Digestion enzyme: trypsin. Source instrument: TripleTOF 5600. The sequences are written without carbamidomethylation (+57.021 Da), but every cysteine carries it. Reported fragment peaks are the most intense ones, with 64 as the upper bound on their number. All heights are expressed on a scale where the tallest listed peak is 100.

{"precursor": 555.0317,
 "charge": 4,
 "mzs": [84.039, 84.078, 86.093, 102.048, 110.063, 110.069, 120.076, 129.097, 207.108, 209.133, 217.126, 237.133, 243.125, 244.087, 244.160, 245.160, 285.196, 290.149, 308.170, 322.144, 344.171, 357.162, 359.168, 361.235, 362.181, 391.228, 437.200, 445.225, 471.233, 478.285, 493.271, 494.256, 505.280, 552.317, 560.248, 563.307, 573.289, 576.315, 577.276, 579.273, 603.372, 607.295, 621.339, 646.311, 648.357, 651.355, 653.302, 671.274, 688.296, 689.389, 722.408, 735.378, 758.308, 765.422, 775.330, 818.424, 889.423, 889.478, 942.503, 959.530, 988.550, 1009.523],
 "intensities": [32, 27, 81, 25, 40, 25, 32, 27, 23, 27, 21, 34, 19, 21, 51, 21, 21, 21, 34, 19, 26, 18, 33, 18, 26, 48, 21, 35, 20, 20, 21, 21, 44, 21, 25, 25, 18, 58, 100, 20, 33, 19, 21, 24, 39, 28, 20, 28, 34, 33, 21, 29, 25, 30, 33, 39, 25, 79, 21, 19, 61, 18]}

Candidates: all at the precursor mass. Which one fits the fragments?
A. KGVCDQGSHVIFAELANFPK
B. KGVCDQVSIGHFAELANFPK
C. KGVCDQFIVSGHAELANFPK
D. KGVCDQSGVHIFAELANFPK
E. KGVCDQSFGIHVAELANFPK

Answer: E

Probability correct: 99%
Peak annotations:
110.069  immonium H
285.196  b3
308.170  int GIH
391.228  y3
445.225  b4
505.280  y4
560.248  b5
563.307  y10^2+
576.315  y5
648.357  y12^2+
671.274  b6-NH3
688.296  b6
689.389  y6
758.308  b7-NH3
765.422  y14^2+
775.330  b7
889.478  y8
988.550  y9